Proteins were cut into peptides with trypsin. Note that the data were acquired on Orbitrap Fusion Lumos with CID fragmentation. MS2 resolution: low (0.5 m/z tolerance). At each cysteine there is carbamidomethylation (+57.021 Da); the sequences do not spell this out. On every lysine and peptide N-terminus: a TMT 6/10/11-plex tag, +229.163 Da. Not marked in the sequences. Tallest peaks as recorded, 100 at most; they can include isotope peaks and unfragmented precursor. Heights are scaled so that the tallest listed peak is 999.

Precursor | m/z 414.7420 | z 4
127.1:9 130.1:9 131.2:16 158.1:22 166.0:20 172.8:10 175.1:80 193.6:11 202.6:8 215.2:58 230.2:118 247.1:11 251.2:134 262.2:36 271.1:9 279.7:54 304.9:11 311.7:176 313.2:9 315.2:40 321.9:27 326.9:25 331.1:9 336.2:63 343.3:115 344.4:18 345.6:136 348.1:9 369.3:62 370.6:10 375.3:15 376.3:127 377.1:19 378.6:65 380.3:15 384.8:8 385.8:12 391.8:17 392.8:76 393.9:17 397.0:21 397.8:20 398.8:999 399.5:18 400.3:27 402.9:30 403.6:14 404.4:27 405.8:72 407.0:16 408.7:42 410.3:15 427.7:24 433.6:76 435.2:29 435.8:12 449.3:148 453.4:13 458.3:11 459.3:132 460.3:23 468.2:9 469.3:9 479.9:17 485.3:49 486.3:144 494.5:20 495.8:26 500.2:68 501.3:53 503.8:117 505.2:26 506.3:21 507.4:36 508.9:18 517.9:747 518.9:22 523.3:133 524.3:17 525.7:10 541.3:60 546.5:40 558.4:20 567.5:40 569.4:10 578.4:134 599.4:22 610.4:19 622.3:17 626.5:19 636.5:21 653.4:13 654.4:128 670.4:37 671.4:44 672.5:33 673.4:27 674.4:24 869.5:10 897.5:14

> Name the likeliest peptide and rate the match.
RDWPLHVM[Oxidation]K (99%)

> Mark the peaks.
251.2 is b2++; 311.7 is y3++; 345.6 is b6+++; 376.3 is y1; 377.1 is y1 isotope; 392.8 is b4++; 449.3 is b5++; 485.3 is y6++; 517.9 is b6++; 523.3 is y2; 524.3 is y2 isotope; 567.5 is b7++; 578.4 is y7++

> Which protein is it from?
Serine/threonine-protein kinase SMG1 (SMG1, Q96Q15), residues 2273 to 2281.

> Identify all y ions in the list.
y1, y2, y3, y6 and y7.

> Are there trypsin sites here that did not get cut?
The count is 1, after R1.